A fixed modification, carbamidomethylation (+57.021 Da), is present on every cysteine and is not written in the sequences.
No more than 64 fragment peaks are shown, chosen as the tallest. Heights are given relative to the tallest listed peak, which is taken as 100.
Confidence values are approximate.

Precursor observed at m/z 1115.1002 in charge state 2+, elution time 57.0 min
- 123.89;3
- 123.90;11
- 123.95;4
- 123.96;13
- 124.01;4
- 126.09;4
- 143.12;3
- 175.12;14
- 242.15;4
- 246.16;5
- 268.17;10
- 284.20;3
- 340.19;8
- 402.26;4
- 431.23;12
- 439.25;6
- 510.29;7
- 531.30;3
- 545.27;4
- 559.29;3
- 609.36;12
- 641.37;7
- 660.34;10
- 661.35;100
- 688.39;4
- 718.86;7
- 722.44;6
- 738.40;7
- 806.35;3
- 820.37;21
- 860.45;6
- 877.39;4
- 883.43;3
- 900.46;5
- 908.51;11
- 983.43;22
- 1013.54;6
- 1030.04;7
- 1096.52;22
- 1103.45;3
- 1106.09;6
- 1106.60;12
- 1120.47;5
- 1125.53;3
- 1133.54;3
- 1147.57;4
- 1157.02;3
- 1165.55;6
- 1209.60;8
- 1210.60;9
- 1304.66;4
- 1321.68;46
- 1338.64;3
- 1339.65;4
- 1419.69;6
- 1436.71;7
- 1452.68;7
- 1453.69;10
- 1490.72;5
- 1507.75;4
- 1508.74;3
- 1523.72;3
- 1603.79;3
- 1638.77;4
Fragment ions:
ion	m/z
y1 +R	175.12
y3 +AR	402.26
y4 +E	531.30
y5 +E	660.34
y7 +SL	860.45
y11	1321.68
y11++	661.35
y12 +N(+0.98)	1436.71
y12++	718.86
y13 +A	1507.75
y18++	1030.04
b3 +GLP	268.17
b5 +LE	510.29
b6 +V	609.36
b7 +I	722.44
b9 +AN(+0.98)	908.51
y11-NH3	1304.66
y12-NH3	1419.69
y13-NH3	1490.72
y14-NH3	1603.79
a2	143.12
p-H2O++	1106.09
internal QI	242.15
internal VIA	284.20
internal PLE	340.19
internal PLEV	439.25
p-H2O++ isotope	1106.60
Assignment: GLPLEVIAN(+0.98)GYQISLEEARR
Certainty: 99%
Other possibilities: n/a
Modifications: deamidation on N9
Molecular formula: C98H161N27O32
Precursor error: +2.6 ppm
Matched intensity: 56%
Cleavages seen: 12 of 19
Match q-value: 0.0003
Measured neutral mass: 2228.186 Da

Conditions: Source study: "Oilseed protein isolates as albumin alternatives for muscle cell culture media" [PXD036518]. The study tests bulk oilseed protein isolates from rapeseed, cottonseed and soybean as cheap replacements for recombinant albumin in serum-free media for bovine muscle stem cells. The isolates were characterized by shotgun proteomics to relate their protein composition to their function in culture. Sample conditions: organism: Brassica napus; material: rapeseed protein isolate; extract: alkaline extraction, acid precipitation, soluble at pH 7.2, ultrafiltration 3 kDa. Protein digestion was performed with trypsin. Measured on Orbitrap Exploris 480 (HCD).